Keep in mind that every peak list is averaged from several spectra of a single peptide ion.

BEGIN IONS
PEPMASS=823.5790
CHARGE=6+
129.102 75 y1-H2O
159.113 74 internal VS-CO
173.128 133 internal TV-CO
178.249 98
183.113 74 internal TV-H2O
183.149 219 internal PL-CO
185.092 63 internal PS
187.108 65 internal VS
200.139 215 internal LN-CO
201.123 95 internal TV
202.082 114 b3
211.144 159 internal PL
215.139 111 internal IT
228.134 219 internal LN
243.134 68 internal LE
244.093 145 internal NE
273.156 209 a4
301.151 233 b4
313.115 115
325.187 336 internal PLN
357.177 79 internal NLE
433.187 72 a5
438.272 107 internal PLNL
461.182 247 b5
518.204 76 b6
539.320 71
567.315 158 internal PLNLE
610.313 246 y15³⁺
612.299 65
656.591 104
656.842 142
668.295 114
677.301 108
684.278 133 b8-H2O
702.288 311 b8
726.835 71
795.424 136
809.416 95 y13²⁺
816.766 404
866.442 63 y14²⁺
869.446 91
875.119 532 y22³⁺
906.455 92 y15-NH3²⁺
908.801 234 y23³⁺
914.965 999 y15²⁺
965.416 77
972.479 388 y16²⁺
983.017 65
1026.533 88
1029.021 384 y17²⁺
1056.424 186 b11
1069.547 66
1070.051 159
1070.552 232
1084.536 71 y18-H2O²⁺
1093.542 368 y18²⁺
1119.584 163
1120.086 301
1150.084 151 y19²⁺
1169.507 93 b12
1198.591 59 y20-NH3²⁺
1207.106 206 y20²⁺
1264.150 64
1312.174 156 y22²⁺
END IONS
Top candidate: SGGVC(+57.02)GPSPPC(+57.02)ITTVSVNESLLTPLNLEIDPNAQC(+57.02)VKQEEKEQIK [good, 90%]
Formula: C209H347N57O74S3 | Calculated mass: 4935.4304 Da | Bond coverage: 17 of 44 | Residues the ladder does not order: S1-G3, P7-S8, P9-C11, T13-L22, P24-L25, A33-K45

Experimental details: Taxonomy: Homo sapiens. Fragmentation used: HCD.